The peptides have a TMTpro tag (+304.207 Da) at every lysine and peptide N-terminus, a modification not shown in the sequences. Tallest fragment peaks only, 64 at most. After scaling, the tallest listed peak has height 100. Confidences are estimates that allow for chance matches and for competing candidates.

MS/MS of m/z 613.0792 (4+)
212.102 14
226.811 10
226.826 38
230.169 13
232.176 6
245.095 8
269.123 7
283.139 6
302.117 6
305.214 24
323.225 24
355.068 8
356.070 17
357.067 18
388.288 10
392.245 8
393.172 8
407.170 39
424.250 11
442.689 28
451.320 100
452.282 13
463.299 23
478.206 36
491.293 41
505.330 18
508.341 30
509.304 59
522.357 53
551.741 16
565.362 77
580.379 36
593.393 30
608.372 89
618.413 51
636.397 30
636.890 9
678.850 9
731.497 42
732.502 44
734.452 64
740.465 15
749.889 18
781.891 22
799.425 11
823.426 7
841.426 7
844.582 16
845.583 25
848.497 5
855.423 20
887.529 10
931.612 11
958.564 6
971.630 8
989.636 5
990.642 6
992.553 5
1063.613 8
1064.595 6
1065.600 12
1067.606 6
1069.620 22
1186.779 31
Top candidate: FGVPM[+15.9949]GYGGPHAAFFAAK, probability 99%
Modifications: oxidation on M5 | Theoretical neutral mass: 2448.2910 Da | Bond coverage: 10 of 17 | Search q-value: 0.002 | Observed mass: 2448.288 Da
Peak labels: 212.102 int GGP | 302.117 int PM[+15.9949]G | 305.214 intact tag | 451.320 y1 | 452.282 b1 | 491.293 b2-H2O | 505.330 y2-NH3 | 509.304 b2 | 522.357 y2 | 580.379 a3 | 593.393 y3 | 608.372 b3 | 740.465 y4 | 781.891 b13++ | 799.425 y13++ | 855.423 b14++ | 887.529 y5 | 958.564 y6
Further peaks fit a co-eluting peptide: SILLLSGPNAGGK (3+, m/z 612.38): 508.341 y2 | 565.362 y3 | 618.413 b3 | 636.397 y4 | 731.497 b4 | 844.582 b5 | 931.612 b6

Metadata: The digestion used trypsin. Tandem mass spectra were obtained on Orbitrap Fusion Lumos.